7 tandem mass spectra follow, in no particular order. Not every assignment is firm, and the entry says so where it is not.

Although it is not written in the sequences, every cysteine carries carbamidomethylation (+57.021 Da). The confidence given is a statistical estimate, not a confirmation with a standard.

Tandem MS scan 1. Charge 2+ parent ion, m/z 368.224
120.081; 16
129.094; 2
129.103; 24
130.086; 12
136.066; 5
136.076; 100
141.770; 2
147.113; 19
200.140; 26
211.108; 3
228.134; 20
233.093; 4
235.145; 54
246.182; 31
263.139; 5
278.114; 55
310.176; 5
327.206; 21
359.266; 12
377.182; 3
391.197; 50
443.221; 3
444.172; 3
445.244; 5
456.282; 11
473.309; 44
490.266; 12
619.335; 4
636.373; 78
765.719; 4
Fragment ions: 147.113 y1; 246.182 y2; 359.266 y3; 473.309 y4; 636.373 y5; 263.139 b2; 377.182 b3; 490.266 b4; 129.103 y1-H2O; 130.086 y1-NH3; 456.282 y4-NH3; 310.176 y5-NH3²⁺; 235.145 a2; 200.140 int NL-CO; 228.134 int NL; 278.114 int YN; 327.206 int NLV; 391.197 int YNL; 136.076 imm. Y
Peptide: VYNLVK
How sure: almost certain
Cleavages seen: 5 of 5

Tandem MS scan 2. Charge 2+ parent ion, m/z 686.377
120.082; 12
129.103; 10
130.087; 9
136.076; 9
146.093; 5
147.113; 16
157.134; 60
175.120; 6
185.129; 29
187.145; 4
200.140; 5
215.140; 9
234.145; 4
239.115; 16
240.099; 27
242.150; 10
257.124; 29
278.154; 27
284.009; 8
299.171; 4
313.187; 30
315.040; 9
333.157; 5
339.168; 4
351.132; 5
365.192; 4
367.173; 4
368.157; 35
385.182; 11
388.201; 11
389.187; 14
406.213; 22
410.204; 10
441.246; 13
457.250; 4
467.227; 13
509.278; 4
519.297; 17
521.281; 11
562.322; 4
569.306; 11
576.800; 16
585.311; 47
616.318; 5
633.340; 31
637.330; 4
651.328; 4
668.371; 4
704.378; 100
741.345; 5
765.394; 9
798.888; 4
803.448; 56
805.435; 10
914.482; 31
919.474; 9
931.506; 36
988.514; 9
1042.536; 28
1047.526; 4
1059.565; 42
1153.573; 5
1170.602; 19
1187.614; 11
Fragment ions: 147.113 y1; 278.154 y2; 406.213 y3; 519.297 y4; 633.340 y5; 704.378 y6; 803.448 y7; 931.506 y8; 1059.565 y9; 1187.614 y10; 185.129 b2; 313.187 b3; 441.246 b4; 569.306 b5; 668.371 b6; 129.103 y1-H2O; 130.087 y1-NH3; 388.201 y3-H2O; 389.187 y3-NH3; 616.318 y5-NH3; 914.482 y8-NH3; 1042.536 y9-NH3; 1170.602 y10-NH3; 157.134 a2; 242.150 int IQ; 257.124 int QQ; 299.171 int QVA; 385.182 int QQQ
Peptide: AIQQQVANLQMK
How sure: almost certain
Cleavages seen: 10 of 11

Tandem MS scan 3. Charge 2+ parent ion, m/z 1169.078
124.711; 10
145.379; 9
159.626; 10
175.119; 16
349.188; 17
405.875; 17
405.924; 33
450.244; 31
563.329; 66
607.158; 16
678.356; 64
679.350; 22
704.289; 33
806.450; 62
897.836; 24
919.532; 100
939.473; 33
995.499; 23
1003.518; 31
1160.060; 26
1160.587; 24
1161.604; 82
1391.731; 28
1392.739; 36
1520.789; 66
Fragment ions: 175.119 y1; 450.244 y3; 563.329 y4; 678.356 y5; 806.450 y6; 919.532 y7; 1391.731 y11; 1520.789 y12; 939.473 y15²⁺; 1003.518 y16²⁺; 704.289 b6; 1160.060 parent-H2O²⁺; 1392.739 y11+i
Peptide: LSMQDEIETEEIIKDIFQR
How sure: almost certain
Cleavages seen: 11 of 18

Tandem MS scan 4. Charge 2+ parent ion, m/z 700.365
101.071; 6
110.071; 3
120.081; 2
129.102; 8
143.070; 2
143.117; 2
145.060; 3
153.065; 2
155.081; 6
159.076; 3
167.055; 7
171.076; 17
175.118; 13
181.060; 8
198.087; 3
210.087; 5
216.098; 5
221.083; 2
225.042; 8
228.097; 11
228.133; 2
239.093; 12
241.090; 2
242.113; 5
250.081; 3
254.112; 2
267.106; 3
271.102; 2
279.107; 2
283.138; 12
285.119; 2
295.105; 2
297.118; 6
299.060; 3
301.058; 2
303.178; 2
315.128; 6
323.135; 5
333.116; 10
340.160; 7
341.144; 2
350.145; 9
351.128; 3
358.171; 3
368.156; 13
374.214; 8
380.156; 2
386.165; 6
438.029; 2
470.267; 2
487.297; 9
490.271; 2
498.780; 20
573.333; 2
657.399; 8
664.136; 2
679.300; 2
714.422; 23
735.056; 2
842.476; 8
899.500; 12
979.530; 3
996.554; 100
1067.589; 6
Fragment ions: 175.118 y1; 303.178 y2; 374.214 y3; 487.297 y4; 657.399 y6; 714.422 y7; 842.476 y8; 899.500 y9; 996.554 y10; 498.780 y10²⁺; 1067.589 y11; 145.060 b2; 470.267 y4-NH3; 979.530 y10-NH3; 490.271 y10-NH3²⁺; 228.097 b3-H2O; 315.128 b4-H2O; 386.165 b5-H2O; 155.081 int PG; 159.076 int SA; 228.133 int GGI; 283.138 int PGQ; 340.160 int PGQG; 101.071 imm. Q
Peptide: GSTSAPGQGGILAQR
How sure: almost certain
Cleavages seen: 11 of 14

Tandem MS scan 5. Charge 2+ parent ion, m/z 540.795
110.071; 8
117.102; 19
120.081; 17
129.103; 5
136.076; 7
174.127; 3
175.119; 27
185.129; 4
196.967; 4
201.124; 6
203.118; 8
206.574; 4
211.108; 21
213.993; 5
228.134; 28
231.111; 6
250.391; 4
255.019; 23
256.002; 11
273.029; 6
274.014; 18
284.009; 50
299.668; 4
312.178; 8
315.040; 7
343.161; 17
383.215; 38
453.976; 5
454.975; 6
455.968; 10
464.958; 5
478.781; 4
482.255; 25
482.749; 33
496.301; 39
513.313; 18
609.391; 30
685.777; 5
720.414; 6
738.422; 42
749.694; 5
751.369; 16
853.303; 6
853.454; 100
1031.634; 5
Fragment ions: 175.119 y1; 312.178 y2; 383.215 y3; 496.301 y4; 738.422 y6; 853.454 y7; 228.134 b2; 343.161 b3; 720.414 y6-H2O; 482.255 y8-H2O²⁺; 482.749 y8-NH3²⁺; 211.108 b2-NH3; 185.129 int LA; 110.071 imm. H
Peptide: VQDEILAHR
How sure: almost certain
Cleavages seen: 6 of 8

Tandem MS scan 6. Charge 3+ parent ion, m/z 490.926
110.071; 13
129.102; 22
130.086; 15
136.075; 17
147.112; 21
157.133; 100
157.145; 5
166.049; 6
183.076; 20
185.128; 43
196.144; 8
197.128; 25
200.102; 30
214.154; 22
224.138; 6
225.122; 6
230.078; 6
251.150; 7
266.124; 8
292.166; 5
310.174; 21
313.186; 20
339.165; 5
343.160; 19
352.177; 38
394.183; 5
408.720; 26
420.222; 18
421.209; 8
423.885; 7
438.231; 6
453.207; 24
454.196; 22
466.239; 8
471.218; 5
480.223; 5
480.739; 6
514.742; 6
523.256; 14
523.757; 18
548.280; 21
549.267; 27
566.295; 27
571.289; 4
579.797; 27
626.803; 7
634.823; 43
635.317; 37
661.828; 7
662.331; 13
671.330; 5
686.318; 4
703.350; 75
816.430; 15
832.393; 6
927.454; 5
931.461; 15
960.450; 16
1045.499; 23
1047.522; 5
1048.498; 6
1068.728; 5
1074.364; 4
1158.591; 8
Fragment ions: 147.112 y1; 310.174 y2; 438.231 y3; 566.295 y4; 703.350 y5; 352.177 y5²⁺; 816.430 y6; 408.720 y6²⁺; 931.461 y7; 466.239 y7²⁺; 1045.499 y8; 523.256 y8²⁺; 1158.591 y9; 579.797 y9²⁺; 185.128 b2; 313.186 b3; 129.102 y1-H2O; 130.086 y1-NH3; 292.166 y2-H2O; 420.222 y3-H2O; 421.209 y3-NH3; 548.280 y4-H2O; 549.267 y4-NH3; 686.318 y5-NH3; 514.742 y8-NH3²⁺; 571.289 y9-NH3²⁺; 634.823 y10-H2O²⁺; 635.317 y10-NH3²⁺; 157.133 a2; 200.102 int AQ; 230.078 int ND; 251.150 int IH; 266.124 int HQ; 343.160 int LND; 394.183 int HQQ; 471.218 int QLND; 110.071 imm. H; 136.075 imm. Y; 523.757 y8²⁺+i
Peptide: LAQLNDIHQQYK
How sure: almost certain
Cleavages seen: 10 of 11

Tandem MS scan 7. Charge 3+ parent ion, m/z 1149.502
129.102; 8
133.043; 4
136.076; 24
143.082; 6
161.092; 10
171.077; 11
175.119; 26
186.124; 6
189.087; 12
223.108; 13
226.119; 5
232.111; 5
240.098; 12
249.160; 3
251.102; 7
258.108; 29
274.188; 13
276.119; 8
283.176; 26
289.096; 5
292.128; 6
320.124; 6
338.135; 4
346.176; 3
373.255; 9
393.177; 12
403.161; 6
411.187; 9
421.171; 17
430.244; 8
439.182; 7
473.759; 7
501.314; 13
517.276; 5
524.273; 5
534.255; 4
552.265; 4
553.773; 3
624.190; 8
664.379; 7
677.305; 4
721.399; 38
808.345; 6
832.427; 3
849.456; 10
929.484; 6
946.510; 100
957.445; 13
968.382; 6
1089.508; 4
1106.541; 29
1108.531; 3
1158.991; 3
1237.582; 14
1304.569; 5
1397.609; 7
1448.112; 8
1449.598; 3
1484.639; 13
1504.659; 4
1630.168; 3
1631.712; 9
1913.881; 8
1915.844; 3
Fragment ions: 175.119 y1; 274.188 y2; 373.255 y3; 501.314 y4; 664.379 y5; 721.399 y6; 849.456 y7; 946.510 y8; 473.759 y8²⁺; 1106.541 y9; 553.773 y9²⁺; 1237.582 y10; 1397.609 y11; 1484.639 y12; 1631.712 y13; 1913.881 y16; 957.445 y16²⁺; 338.135 b3; 832.427 y7-NH3; 929.484 y8-NH3; 1089.508 y9-NH3; 320.124 b3-H2O; 186.124 int GK; 223.108 int SY-CO; 226.119 int PQ; 251.102 int SY; 283.176 int PGK; 289.096 int CQ; 292.128 int QY; 430.244 int PGKF; 517.276 int PGKFS; 677.305 int PGKFSC; 133.043 imm. C(cam); 136.076 imm. Y
Peptide: SSYLCQYQCVNEPGKFSCMCPQGYQVVR isolated at M+1
How sure: more likely than not
Other candidates: SSYLCQYQCVN(+0.98)EPGKFSCMCPQGYQVVR (less likely); SSYLCQ(+0.98)YQCVNEPGKFSCMCPQGYQVVR (less likely); SSYLCQYQ(+0.98)CVNEPGKFSCMCPQGYQVVR (less likely)

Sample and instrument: The biological source of the sample is Homo sapiens. Method used for fragmentation: HCD.